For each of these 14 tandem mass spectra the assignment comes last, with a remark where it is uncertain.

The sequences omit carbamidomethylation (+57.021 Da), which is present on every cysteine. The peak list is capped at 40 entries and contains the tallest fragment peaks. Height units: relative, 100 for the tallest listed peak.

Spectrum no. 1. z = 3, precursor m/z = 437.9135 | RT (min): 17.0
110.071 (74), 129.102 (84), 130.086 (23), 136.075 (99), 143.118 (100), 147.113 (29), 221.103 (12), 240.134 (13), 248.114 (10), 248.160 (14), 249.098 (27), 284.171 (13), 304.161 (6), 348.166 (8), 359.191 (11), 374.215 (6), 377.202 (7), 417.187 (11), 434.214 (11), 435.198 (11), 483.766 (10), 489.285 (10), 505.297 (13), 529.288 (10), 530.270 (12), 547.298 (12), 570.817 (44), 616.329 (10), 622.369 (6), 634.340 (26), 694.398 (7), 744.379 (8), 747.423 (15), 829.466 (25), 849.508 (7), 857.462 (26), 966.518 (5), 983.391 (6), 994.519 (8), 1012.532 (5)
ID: QHVSIIEKETK 0.99
Mods: none; Chemical formula: C57H98N16O19; Bonds covered: 6 of 10; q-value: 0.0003
Assignments:
110.071 74 imm H
129.102 84 y(1)-H2O
130.086 23 y(1)-NH3
136.075 99 ?
143.118 100 ?
147.113 29 y(1)
221.103 12 ?
240.134 13 ?
248.114 10 b(2)-H2O
248.160 14 y(2)
249.098 27 b(2)-NH3
284.171 13 ?
304.161 6 ?
348.166 8 b(3)-NH3
359.191 11 y(3)-H2O
374.215 6 y(6)++
377.202 7 y(3)
417.187 11 ?
434.214 11 b(4)-H2O
435.198 11 b(4)-NH3
483.766 10 ?
489.285 10 ?
505.297 13 y(4)
529.288 10 ?
530.270 12 ?
547.298 12 b(5)-H2O
570.817 44 ?
616.329 10 y(5)-H2O
622.369 6 ?
634.340 26 y(5)
694.398 7 ?
744.379 8 ?
747.423 15 y(6)
829.466 25 ?
849.508 7 ?
857.462 26 ?
966.518 5 ?
983.391 6 ?
994.519 8 ?
1012.532 5 ?

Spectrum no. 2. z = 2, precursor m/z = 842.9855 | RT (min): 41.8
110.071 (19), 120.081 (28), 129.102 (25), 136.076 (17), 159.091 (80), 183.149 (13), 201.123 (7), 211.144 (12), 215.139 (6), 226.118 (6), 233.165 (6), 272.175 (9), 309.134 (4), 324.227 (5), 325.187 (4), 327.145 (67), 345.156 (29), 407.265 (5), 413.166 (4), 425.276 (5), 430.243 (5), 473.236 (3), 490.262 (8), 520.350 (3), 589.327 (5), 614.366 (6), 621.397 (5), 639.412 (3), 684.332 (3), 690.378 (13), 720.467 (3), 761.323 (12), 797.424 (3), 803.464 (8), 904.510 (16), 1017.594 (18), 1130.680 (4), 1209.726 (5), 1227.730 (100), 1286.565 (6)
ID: GTWIPILTITVQGSAK 0.99
Mods: none; Chemical formula: C78H129N19O22; Bonds covered: 9 of 15; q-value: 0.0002
Assignments:
110.071 19 ?
120.081 28 ?
129.102 25 y(1)-H2O
136.076 17 ?
159.091 80 imm W
183.149 13 IP-CO internal
201.123 7 y(2)-NH3
211.144 12 IP internal
215.139 6 LT internal
226.118 6 ?
233.165 6 ?
272.175 9 ?
309.134 4 ?
324.227 5 IPI internal
325.187 4 ?
327.145 67 b(3)-H2O
345.156 29 b(3)
407.265 5 ?
413.166 4 ?
425.276 5 PILT internal
430.243 5 ?
473.236 3 y(5)-NH3
490.262 8 y(5)
520.350 3 ?
589.327 5 y(6)
614.366 6 y(12)++
621.397 5 ?
639.412 3 ?
684.332 3 ?
690.378 13 y(7)
720.467 3 ?
761.323 12 ?
797.424 3 ?
803.464 8 y(8)
904.510 16 y(9)
1017.594 18 y(10)
1130.680 4 y(11)
1209.726 5 y(12)-H2O
1227.730 100 y(12)
1286.565 6 ?

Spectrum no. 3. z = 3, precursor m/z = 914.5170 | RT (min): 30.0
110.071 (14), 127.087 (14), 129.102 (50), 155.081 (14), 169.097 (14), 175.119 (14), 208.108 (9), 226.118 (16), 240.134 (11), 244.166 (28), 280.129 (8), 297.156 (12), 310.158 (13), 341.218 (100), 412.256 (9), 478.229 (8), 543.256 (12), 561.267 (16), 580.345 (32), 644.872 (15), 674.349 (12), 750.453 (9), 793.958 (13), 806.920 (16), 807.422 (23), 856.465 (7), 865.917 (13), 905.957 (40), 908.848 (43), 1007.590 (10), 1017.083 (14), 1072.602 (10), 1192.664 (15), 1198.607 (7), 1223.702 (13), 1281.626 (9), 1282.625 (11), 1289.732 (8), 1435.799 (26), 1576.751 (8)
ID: QPAPTTIGGLNKKPMSLASGLVPAAPPK 0.90
Mods: none; Chemical formula: C123H209N33O35S; Bonds covered: 9 of 27; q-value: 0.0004
Assignments:
110.071 14 ?
127.087 14 ?
129.102 50 y(1)-H2O
155.081 14 ?
169.097 14 PA internal
175.119 14 ?
208.108 9 b(2)-H2O
226.118 16 b(2)
240.134 11 PAA internal
244.166 28 y(2)
280.129 8 b(3)-NH3
297.156 12 b(3)
310.158 13 ?
341.218 100 y(3)
412.256 9 y(4)
478.229 8 b(5)-NH3
543.256 12 ?
561.267 16 ?
580.345 32 y(6)
644.872 15 b(13)-H2O++
674.349 12 ?
750.453 9 ?
793.958 13 ?
806.920 16 ?
807.422 23 ?
856.465 7 ?
865.917 13 ?
905.957 40 ?
908.848 43 precursor-NH3+++
1007.590 10 y(11)
1017.083 14 y(21)++
1072.602 10 b(22)-H2O++
1192.664 15 b(25)-NH3++
1198.607 7 ?
1223.702 13 ?
1281.626 9 ?
1282.625 11 ?
1289.732 8 b(13)-NH3
1435.799 26 y(15)
1576.751 8 ?

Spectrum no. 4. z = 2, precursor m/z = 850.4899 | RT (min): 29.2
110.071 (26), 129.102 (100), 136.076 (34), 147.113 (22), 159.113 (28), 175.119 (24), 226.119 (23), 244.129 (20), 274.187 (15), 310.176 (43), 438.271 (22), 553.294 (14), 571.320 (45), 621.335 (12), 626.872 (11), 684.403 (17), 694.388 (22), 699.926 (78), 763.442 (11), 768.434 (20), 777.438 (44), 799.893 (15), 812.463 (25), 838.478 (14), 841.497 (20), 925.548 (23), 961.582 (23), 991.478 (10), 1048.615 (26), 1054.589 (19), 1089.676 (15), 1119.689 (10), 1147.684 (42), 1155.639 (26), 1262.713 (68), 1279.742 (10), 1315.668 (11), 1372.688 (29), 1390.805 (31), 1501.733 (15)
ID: SVDGPIRLPIVDKYK 0.99
Mods: none; Chemical formula: C78H130N20O22; Bonds covered: 7 of 14; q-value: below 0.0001
Assignments:
110.071 26 ?
129.102 100 y(1)-H2O
136.076 34 imm Y
147.113 22 y(1)
159.113 28 a(2)
175.119 24 ?
226.119 23 ?
244.129 20 DK internal
274.187 15 ?
310.176 43 y(2)
438.271 22 y(3)
553.294 14 y(4)
571.320 45 ?
621.335 12 ?
626.872 11 ?
684.403 17 ?
694.388 22 ?
699.926 78 y(12)++
763.442 11 ?
768.434 20 b(14)-H2O++
777.438 44 b(14)++
799.893 15 ?
812.463 25 ?
838.478 14 b(8)
841.497 20 ?
925.548 23 ?
961.582 23 ?
991.478 10 ?
1048.615 26 b(10)
1054.589 19 ?
1089.676 15 ?
1119.689 10 a(11)
1147.684 42 b(11)
1155.639 26 ?
1262.713 68 b(12)
1279.742 10 ?
1315.668 11 ?
1372.688 29 ?
1390.805 31 b(13)
1501.733 15 ?

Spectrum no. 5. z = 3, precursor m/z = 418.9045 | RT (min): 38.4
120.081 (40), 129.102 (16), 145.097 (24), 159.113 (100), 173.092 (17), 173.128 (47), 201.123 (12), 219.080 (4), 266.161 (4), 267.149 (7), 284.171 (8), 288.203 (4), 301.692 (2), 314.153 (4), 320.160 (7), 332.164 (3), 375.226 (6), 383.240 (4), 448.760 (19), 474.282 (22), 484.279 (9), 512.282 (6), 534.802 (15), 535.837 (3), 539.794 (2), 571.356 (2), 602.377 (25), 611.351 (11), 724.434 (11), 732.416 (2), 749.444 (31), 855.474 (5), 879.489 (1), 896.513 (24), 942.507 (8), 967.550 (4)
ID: SVTAFFKWLR 0.99
Mods: none; Chemical formula: C62H91N15O13; Bonds covered: 7 of 9; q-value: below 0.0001
Assignments:
120.081 40 imm F
129.102 16 ?
145.097 24 TA-CO internal
159.113 100 a(2)
173.092 17 TA internal
173.128 47 VT-CO internal
201.123 12 VT internal
219.080 4 ?
266.161 4 ?
267.149 7 ?
284.171 8 ?
288.203 4 y(2)
301.692 2 y(4)++
314.153 4 ?
320.160 7 TAF internal
332.164 3 ?
375.226 6 y(5)++
383.240 4 ?
448.760 19 y(6)++
474.282 22 y(3)
484.279 9 y(7)++
512.282 6 ?
534.802 15 y(8)++
535.837 3 ?
539.794 2 ?
571.356 2 ?
602.377 25 y(4)
611.351 11 ?
724.434 11 ?
732.416 2 y(5)-NH3
749.444 31 y(5)
855.474 5 ?
879.489 1 y(6)-NH3
896.513 24 y(6)
942.507 8 ?
967.550 4 y(7)

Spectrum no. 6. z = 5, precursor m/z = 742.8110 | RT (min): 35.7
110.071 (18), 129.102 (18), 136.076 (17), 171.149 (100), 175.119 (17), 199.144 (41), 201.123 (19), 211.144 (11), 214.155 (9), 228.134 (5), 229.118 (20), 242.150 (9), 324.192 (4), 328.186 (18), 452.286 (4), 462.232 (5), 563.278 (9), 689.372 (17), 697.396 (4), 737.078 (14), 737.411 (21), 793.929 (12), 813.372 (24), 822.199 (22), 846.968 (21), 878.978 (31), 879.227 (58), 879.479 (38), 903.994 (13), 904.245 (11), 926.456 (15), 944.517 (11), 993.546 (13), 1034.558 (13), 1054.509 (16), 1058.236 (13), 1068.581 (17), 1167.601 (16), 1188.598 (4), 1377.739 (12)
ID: VVEVLAGHGHLYSRIPGLLSPHPLLQLSYTATDR 0.90
Mods: none; Chemical formula: C169H269N47O47; Bonds covered: 10 of 33; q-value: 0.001
Assignments:
110.071 18 imm H
129.102 18 ?
136.076 17 imm Y
171.149 100 a(2)
175.119 17 y(1)
199.144 41 b(2)
201.123 19 LS internal
211.144 11 IP internal
214.155 9 LQ-CO internal
228.134 5 ?
229.118 20 VE internal
242.150 9 LQ internal
324.192 4 ?
328.186 18 b(3)
452.286 4 PLLQ internal
462.232 5 y(4)
563.278 9 y(5)
689.372 17 y(12)++
697.396 4 ?
737.078 14 ?
737.411 21 ?
793.929 12 ?
813.372 24 y(7)
822.199 22 ?
846.968 21 ?
878.978 31 ?
879.227 58 ?
879.479 38 ?
903.994 13 ?
904.245 11 ?
926.456 15 y(8)
944.517 11 ?
993.546 13 ?
1034.558 13 ?
1054.509 16 y(9)
1058.236 13 ?
1068.581 17 ?
1167.601 16 y(10)
1188.598 4 ?
1377.739 12 y(12)

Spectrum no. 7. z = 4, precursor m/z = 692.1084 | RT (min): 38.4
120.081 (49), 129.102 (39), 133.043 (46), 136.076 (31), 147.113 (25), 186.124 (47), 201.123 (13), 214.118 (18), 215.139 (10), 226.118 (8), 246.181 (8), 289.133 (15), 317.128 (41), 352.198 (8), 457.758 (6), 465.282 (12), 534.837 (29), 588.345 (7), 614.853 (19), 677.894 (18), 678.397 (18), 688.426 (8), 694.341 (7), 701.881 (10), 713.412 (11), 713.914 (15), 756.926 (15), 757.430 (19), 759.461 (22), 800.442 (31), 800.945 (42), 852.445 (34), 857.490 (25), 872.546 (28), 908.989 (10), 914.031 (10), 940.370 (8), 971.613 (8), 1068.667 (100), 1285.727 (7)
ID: YSSDVQEMILSSATADRIPIAVSGVR 0.60
Assignments:
120.081 49 ?
129.102 39 ?
133.043 46 ?
136.076 31 imm Y
147.113 25 ?
186.124 47 ?
201.123 13 ?
214.118 18 ?
215.139 10 ?
226.118 8 ?
246.181 8 ?
289.133 15 ?
317.128 41 ?
352.198 8 ?
457.758 6 ?
465.282 12 ?
534.837 29 ?
588.345 7 y(6)
614.853 19 ?
677.894 18 y(13)++
678.397 18 y(13)++ 13C
688.426 8 ?
694.341 7 ?
701.881 10 ?
713.412 11 y(14)++
713.914 15 y(14)++ 13C
756.926 15 y(15)++
757.430 19 y(15)++ 13C
759.461 22 ?
800.442 31 y(16)++
800.945 42 y(16)++ 13C
852.445 34 ?
857.490 25 ?
872.546 28 ?
908.989 10 ?
914.031 10 ?
940.370 8 b(8)
971.613 8 ?
1068.667 100 ?
1285.727 7 ?

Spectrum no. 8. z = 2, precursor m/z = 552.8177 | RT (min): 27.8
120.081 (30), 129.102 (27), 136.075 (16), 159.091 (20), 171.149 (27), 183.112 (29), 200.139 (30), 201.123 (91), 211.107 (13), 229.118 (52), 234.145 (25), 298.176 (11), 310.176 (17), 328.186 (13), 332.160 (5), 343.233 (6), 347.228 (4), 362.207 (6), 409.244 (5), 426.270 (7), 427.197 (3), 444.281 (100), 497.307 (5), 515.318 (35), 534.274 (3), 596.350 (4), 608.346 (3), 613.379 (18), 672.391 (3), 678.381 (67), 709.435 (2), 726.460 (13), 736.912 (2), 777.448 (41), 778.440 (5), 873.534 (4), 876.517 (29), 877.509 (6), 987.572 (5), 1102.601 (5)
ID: EVVVYAPLSK 0.99
Mods: none; Chemical formula: C52H85N11O15; Bonds covered: 7 of 9; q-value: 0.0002
Assignments:
120.081 30 ?
129.102 27 y(1)-H2O
136.075 16 imm Y
159.091 20 ?
171.149 27 ?
183.112 29 ?
200.139 30 ?
201.123 91 a(2)
211.107 13 b(2)-H2O
229.118 52 b(2)
234.145 25 y(2)
298.176 11 PLS internal
310.176 17 b(3)-H2O
328.186 13 b(3)
332.160 5 YAP internal
343.233 6 ?
347.228 4 y(3)
362.207 6 VVY internal
409.244 5 b(4)-H2O
426.270 7 y(4)-H2O
427.197 3 ?
444.281 100 y(4)
497.307 5 y(5)-H2O
515.318 35 y(5)
534.274 3 ?
596.350 4 ?
608.346 3 ?
613.379 18 ?
672.391 3 ?
678.381 67 y(6)
709.435 2 ?
726.460 13 ?
736.912 2 ?
777.448 41 y(7)
778.440 5 ?
873.534 4 ?
876.517 29 y(8)
877.509 6 ?
987.572 5 ?
1102.601 5 ?

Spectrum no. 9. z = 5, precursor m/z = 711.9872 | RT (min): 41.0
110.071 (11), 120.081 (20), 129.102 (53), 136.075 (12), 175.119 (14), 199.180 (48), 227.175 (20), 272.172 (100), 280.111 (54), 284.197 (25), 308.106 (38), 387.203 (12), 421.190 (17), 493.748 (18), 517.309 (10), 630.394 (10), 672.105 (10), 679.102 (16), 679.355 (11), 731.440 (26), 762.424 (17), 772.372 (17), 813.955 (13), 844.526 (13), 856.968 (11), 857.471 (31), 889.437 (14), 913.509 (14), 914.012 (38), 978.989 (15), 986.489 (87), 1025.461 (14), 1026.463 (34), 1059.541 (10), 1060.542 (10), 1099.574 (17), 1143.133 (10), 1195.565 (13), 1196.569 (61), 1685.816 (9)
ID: AGRPQFDKFGEGIIITTHDKLSHYLTLLTQR 0.60
Assignments:
110.071 11 imm H
120.081 20 imm F
129.102 53 ?
136.075 12 imm Y
175.119 14 y(1)
199.180 48 ?
227.175 20 ?
272.172 100 ?
280.111 54 ?
284.197 25 ?
308.106 38 ?
387.203 12 y(3)-NH3
421.190 17 ?
493.748 18 ?
517.309 10 y(4)
630.394 10 y(5)
672.105 10 ?
679.102 16 ?
679.355 11 ?
731.440 26 y(6)
762.424 17 ?
772.372 17 b(7)
813.955 13 ?
844.526 13 y(7)
856.968 11 ?
857.471 31 ?
889.437 14 ?
913.509 14 ?
914.012 38 ?
978.989 15 ?
986.489 87 ?
1025.461 14 ?
1026.463 34 ?
1059.541 10 ?
1060.542 10 ?
1099.574 17 ?
1143.133 10 ?
1195.565 13 ?
1196.569 61 ?
1685.816 9 ?

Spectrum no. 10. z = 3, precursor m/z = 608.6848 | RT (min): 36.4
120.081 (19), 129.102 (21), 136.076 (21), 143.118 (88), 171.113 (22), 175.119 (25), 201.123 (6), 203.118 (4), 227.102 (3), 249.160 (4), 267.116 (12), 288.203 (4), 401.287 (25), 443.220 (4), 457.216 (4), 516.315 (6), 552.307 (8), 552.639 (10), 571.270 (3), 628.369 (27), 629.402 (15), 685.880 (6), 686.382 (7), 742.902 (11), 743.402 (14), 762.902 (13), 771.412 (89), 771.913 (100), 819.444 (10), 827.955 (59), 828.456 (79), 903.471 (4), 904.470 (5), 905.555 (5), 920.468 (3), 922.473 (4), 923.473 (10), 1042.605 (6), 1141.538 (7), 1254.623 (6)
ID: KLLPADALVNCDLLLR 0.90
Mods: only the fixed ones; Chemical formula: C81H142N22O23S; Bonds covered: 5 of 15; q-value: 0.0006
Assignments:
120.081 19 ?
129.102 21 ?
136.076 21 ?
143.118 88 ?
171.113 22 ?
175.119 25 y(1)
201.123 6 ?
203.118 4 ?
227.102 3 ?
249.160 4 ?
267.116 12 ?
288.203 4 y(2)
401.287 25 y(3)
443.220 4 ?
457.216 4 ?
516.315 6 ?
552.307 8 ?
552.639 10 ?
571.270 3 ?
628.369 27 ?
629.402 15 y(5)
685.880 6 ?
686.382 7 ?
742.902 11 ?
743.402 14 ?
762.902 13 ?
771.412 89 y(6)-H2O
771.913 100 ?
819.444 10 ?
827.955 59 ?
828.456 79 ?
903.471 4 y(7)
904.470 5 ?
905.555 5 ?
920.468 3 ?
922.473 4 ?
923.473 10 ?
1042.605 6 ?
1141.538 7 ?
1254.623 6 ?

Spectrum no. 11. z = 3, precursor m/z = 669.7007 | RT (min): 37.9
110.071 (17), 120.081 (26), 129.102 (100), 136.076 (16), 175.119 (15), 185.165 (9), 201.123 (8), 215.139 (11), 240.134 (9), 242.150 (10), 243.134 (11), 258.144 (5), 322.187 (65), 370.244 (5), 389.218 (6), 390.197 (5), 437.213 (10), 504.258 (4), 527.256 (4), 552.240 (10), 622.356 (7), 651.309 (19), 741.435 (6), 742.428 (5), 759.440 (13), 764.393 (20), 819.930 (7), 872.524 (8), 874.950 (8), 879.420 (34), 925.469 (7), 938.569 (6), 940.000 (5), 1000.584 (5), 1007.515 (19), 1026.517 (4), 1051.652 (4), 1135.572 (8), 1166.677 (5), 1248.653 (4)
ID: KLQFLELQKDLVDDFR 0.99
Mods: none; Chemical formula: C92H147N23O27; Bonds covered: 12 of 15; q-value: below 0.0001
Assignments:
110.071 17 ?
120.081 26 imm F
129.102 100 ?
136.076 16 ?
175.119 15 y(1)
185.165 9 ?
201.123 8 ?
215.139 11 LE-CO internal
240.134 9 ?
242.150 10 LQ internal
243.134 11 LE internal
258.144 5 ?
322.187 65 y(2)
370.244 5 b(3)
389.218 6 LQF internal
390.197 5 ?
437.213 10 y(3)
504.258 4 y(8)++
527.256 4 ?
552.240 10 y(4)
622.356 7 b(10)++
651.309 19 y(5)
741.435 6 b(6)-H2O
742.428 5 ?
759.440 13 b(6)
764.393 20 y(6)
819.930 7 ?
872.524 8 b(7)
874.950 8 y(14)-NH3++
879.420 34 y(7)
925.469 7 ?
938.569 6 ?
940.000 5 y(15)++
1000.584 5 b(8)
1007.515 19 y(8)
1026.517 4 ?
1051.652 4 ?
1135.572 8 y(9)
1166.677 5 ?
1248.653 4 y(10)

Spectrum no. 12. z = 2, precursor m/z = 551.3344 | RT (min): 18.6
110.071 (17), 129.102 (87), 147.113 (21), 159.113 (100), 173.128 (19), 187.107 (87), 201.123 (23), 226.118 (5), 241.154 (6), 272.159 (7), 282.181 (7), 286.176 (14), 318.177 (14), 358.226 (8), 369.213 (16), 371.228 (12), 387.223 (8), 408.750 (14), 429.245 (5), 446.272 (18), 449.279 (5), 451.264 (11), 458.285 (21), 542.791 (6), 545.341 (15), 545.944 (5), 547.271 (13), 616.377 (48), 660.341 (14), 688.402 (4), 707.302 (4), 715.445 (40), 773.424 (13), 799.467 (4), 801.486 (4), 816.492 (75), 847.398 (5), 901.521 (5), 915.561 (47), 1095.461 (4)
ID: SVVTVAVKGNK 0.99
Mods: none; Chemical formula: C48H88N14O15; Bonds covered: 8 of 10; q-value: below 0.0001
Assignments:
110.071 17 ?
129.102 87 y(1)-H2O
147.113 21 y(1)
159.113 100 a(2)
173.128 19 VT-CO internal
187.107 87 b(2)
201.123 23 VT internal
226.118 5 ?
241.154 6 ?
272.159 7 TVA internal
282.181 7 ?
286.176 14 b(3)
318.177 14 y(3)
358.226 8 y(7)++
369.213 16 b(4)-H2O
371.228 12 VTVA internal
387.223 8 b(4)
408.750 14 y(8)++
429.245 5 y(4)-NH3
446.272 18 y(4)
449.279 5 y(9)-H2O++
451.264 11 ?
458.285 21 y(9)++
542.791 6 ?
545.341 15 y(5)
545.944 5 ?
547.271 13 ?
616.377 48 y(6)
660.341 14 ?
688.402 4 ?
707.302 4 ?
715.445 40 y(7)
773.424 13 ?
799.467 4 y(8)-NH3
801.486 4 ?
816.492 75 y(8)
847.398 5 ?
901.521 5 ?
915.561 47 y(9)
1095.461 4 ?

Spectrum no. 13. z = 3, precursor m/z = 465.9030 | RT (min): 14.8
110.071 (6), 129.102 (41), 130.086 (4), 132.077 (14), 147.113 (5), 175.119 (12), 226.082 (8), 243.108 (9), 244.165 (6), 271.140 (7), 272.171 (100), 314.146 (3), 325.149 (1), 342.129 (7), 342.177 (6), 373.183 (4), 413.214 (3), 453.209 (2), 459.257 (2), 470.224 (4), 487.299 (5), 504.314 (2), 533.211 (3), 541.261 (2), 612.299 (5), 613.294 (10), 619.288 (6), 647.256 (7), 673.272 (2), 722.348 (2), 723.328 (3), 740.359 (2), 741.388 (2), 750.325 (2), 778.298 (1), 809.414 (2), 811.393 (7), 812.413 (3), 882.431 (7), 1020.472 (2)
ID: NQAAQAAKPEDPR 0.99
Mods: none; Chemical formula: C57H94N20O21; Bonds covered: 6 of 12; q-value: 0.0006
Assignments:
110.071 6 ?
129.102 41 ?
130.086 4 ?
132.077 14 ?
147.113 5 ?
175.119 12 y(1)
226.082 8 b(2)-NH3
243.108 9 b(2)
244.165 6 ?
271.140 7 QAA internal
272.171 100 y(2)
314.146 3 b(3)
325.149 1 ?
342.129 7 PED internal
342.177 6 AAQA internal
373.183 4 ?
413.214 3 ?
453.209 2 ?
459.257 2 ?
470.224 4 KPED internal
487.299 5 ?
504.314 2 ?
533.211 3 ?
541.261 2 ?
612.299 5 ?
613.294 10 y(5)
619.288 6 ?
647.256 7 ?
673.272 2 ?
722.348 2 ?
723.328 3 ?
740.359 2 ?
741.388 2 y(6)
750.325 2 ?
778.298 1 ?
809.414 2 ?
811.393 7 ?
812.413 3 ?
882.431 7 ?
1020.472 2 ?

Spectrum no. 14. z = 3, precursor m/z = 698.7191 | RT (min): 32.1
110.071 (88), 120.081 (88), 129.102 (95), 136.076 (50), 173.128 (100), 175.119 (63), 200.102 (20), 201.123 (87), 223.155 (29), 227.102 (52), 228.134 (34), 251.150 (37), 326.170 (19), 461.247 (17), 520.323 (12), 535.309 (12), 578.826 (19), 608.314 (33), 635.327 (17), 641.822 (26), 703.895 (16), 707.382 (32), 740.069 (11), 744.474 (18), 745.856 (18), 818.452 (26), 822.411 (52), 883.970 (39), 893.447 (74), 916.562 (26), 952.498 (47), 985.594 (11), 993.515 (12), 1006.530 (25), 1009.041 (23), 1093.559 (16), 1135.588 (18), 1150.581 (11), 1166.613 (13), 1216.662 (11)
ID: HLVGLWTADNATATNLLKR 0.90
Mods: none; Chemical formula: C93H152N28O27; Bonds covered: 7 of 18; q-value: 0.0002
Assignments:
110.071 88 imm H
120.081 88 ?
129.102 95 ?
136.076 50 ?
173.128 100 ?
175.119 63 y(1)
200.102 20 ?
201.123 87 ?
223.155 29 a(2)
227.102 52 ?
228.134 34 ?
251.150 37 b(2)
326.170 19 ?
461.247 17 ?
520.323 12 b(5)
535.309 12 ?
578.826 19 ?
608.314 33 ?
635.327 17 ?
641.822 26 ?
703.895 16 ?
707.382 32 ?
740.069 11 ?
744.474 18 y(6)
745.856 18 ?
818.452 26 ?
822.411 52 ?
883.970 39 ?
893.447 74 ?
916.562 26 y(8)
952.498 47 ?
985.594 11 ?
993.515 12 b(9)
1006.530 25 ?
1009.041 23 ?
1093.559 16 ?
1135.588 18 ?
1150.581 11 ?
1166.613 13 ?
1216.662 11 y(11)

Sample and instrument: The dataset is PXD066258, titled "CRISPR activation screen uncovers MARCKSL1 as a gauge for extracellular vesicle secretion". Source species: Homo sapiens. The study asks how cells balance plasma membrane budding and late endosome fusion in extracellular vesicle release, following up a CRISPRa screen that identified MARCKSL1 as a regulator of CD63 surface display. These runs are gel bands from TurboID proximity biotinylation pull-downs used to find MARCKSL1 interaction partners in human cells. TurboID streptavidin pull-down gel bands; reduction, alkylation, in-gel trypsin digestion. Digested with trypsin. Fragmentation: HCD.